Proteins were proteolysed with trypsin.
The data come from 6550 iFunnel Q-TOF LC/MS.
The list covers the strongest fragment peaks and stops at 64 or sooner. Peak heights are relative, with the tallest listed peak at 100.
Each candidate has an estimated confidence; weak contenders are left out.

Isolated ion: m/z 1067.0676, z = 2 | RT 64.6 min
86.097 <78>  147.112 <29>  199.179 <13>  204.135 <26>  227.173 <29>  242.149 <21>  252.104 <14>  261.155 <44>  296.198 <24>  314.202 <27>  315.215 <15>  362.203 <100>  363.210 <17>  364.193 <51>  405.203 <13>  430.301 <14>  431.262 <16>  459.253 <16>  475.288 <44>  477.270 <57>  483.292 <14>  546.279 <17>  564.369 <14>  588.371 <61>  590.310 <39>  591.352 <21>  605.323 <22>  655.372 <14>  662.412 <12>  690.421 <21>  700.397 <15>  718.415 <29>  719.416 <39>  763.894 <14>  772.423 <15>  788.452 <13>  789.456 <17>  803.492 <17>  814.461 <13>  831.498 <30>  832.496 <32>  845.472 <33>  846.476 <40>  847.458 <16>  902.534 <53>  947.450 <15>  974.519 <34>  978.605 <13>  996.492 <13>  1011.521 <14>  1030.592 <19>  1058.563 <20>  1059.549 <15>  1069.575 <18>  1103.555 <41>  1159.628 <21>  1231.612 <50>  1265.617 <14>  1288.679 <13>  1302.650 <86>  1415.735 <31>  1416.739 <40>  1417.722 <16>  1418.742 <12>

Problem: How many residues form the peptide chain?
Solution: The peptide is 20 residues long.

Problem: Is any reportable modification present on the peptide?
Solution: Modifications to report: none.

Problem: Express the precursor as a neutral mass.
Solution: 2132.121 Da, obtained as 2 × (m/z − 1.00728).

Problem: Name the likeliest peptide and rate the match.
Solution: ILSYLQIAQEEGAELLTGGK (prob. 0.99)

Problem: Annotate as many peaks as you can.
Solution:
L/I immonium: 86.097
y_1: 147.112
a_2: 199.179
y_2: 204.135
b_2: 227.173
internal LQ: 242.149
y_3: 261.155
b_3-H2O: 296.198
y_4: 362.203
y_5: 475.288
b_4: 477.270
y_6: 588.371
a_6: 690.421
b_6-H2O: 700.397
b_6: 718.415
y_15-NH3++: 763.894
y_8: 788.452
b_7-NH3: 814.461
b_7: 831.498
y_9: 845.472
b_8: 902.534
y_10: 974.519
b_9: 1030.592
precursor-NH3++: 1058.563
y_11: 1103.555
b_10: 1159.628
y_12: 1231.612
b_11: 1288.679
y_13: 1302.650
y_14: 1415.735
b_13: 1416.739

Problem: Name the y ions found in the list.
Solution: y1, y2, y3, y4, y5, y6, y8, y9, y10, y11, y12, y13 and y14.

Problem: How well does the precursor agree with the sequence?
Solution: Referenced to the computed m/z of 1067.0755, the error is -7.4 ppm.